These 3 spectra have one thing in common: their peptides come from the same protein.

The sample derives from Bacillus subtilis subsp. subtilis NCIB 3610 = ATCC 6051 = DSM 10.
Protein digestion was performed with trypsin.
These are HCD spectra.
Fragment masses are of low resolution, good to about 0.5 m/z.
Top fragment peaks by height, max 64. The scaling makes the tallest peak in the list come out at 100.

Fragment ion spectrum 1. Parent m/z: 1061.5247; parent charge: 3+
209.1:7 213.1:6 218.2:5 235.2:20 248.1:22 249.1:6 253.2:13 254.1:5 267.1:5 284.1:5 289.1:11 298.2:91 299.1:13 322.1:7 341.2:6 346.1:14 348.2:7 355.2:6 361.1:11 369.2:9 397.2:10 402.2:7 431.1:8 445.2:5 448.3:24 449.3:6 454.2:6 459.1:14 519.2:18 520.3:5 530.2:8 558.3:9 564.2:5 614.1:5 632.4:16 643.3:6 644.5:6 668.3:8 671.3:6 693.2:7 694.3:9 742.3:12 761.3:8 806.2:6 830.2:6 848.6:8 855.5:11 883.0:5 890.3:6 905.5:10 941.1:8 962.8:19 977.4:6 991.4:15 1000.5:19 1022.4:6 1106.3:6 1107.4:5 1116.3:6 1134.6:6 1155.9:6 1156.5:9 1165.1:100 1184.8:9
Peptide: AILVGC(+57.02)QLPHITDEHFENSMEELASLTK
Probability correct: 99%
Matched peaks: 248.1 [y2], 298.2 [b3], 361.1 [y3], 397.2 [b4], 448.3 [y4], 449.3 [y4 iso1], 454.2 [b5], 519.2 [y5], 520.3 [y5 iso1], 632.4 [y6], 742.3 [b7], 761.3 [y7], 855.5 [b8]

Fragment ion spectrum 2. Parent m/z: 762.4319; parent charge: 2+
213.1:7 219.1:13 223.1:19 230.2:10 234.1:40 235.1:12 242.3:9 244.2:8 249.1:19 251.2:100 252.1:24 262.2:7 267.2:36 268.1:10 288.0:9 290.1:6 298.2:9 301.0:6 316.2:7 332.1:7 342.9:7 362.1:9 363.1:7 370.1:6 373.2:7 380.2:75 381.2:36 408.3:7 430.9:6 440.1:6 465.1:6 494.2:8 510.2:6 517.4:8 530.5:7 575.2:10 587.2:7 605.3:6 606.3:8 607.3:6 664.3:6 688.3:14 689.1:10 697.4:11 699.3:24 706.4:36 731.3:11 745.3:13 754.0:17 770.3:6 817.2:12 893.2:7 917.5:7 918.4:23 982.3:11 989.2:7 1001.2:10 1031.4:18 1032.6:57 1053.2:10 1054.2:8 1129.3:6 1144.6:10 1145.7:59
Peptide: IHEINTQLSTVIR
Probability correct: 99%
Matched peaks: 223.1 [a2], 251.2 [b2], 288.0 [y2], 362.1 [b3-18], 370.1 [y3-17], 380.2 [b3], 575.2 [y5], 688.3 [y6], 706.4 [y12^2], 917.5 [y8], 1031.4 [y9], 1144.6 [y10]

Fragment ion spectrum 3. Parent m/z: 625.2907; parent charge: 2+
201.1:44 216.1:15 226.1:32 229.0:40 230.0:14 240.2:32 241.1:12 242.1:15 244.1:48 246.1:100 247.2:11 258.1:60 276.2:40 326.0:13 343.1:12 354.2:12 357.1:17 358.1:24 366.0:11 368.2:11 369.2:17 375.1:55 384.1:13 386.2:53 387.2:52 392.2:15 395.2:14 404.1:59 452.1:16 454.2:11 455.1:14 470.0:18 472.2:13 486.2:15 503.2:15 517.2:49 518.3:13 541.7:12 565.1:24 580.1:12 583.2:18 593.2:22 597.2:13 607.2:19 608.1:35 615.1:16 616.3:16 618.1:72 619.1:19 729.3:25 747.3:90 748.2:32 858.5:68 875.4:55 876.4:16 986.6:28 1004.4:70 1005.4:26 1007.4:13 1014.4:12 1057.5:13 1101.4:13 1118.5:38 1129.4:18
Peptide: MNEQETIQEK
Probability correct: 99%
Matched peaks: 229.0 [b2-17], 246.1 [b2], 276.2 [y2], 357.1 [b3-18], 358.1 [b3-17], 375.1 [b3], 404.1 [y3], 517.2 [y4], 518.3 [y4 iso1], 615.1 [b5-17], 616.3 [prec-18^2], 618.1 [y5], 619.1 [y5 iso1], 729.3 [y6-18], 747.3 [y6], 748.2 [y6 iso1], 875.4 [y7], 876.4 [y7 iso1], 1004.4 [y8], 1005.4 [y8 iso1], 1101.4 [y9-17], 1118.5 [y9]

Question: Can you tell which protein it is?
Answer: GTPase HflX (hflX, P94478).

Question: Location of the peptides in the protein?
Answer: MNEQETIQEK (1-10), AILVGCQLPHITDEHFENSMEELASLTK (11-38), IHEINTQLSTVIR (174-186).

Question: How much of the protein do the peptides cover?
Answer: Coverage = 51/420 residues = 12%.